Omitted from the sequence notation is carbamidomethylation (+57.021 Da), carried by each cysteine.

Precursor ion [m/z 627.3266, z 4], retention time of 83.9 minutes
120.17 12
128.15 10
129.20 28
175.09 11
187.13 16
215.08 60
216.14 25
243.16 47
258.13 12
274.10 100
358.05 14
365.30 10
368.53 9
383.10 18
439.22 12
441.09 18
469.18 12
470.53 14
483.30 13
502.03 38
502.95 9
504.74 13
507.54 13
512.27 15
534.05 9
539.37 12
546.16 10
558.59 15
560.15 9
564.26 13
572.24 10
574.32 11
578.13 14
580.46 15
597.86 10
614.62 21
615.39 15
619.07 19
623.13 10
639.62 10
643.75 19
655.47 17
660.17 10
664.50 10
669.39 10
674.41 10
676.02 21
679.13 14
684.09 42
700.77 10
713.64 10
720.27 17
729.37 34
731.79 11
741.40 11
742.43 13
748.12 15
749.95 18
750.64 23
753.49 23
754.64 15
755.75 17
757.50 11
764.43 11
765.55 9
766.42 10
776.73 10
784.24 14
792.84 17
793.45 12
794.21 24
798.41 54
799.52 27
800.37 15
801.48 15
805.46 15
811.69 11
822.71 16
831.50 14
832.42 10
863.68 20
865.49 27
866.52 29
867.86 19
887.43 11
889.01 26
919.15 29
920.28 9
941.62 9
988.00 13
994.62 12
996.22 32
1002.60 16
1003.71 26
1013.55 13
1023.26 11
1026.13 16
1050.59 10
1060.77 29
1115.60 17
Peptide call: IEDVSKTFETAAVLHDFTLDVR [99%]
Molecular formula: C112H176N28O37
Monoisotopic mass: 2505.2751 Da
Share of listed intensity explained: 30%
Bonds covered: 12 of 21
Observed mass: 2505.277 Da
Peak identities: 120.17 -> imm(F) | 175.09 -> y1 | 215.08 -> a2 | 243.16 -> b2 | 274.10 -> y2 | 358.05 -> b3 | 439.22 -> b4-H2O | 502.03 -> y8(2+) or y4 | 623.13 -> p-H2O(4+) | 679.13 -> y12(2+) | 684.09 -> y18(3+) | 729.37 -> y13(2+) | 794.21 -> y14(2+) | 798.41 -> y21(3+) | 865.49 -> y7 | 1002.60 -> y8 | 1115.60 -> y9

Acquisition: Sample organism: Methylorubrum extorquens PA1. For digestion, trypsin was used. MS instrument: Orbitrap Fusion | fragmentation: HCD. The fragment scans are low resolution (about ±0.5 m/z).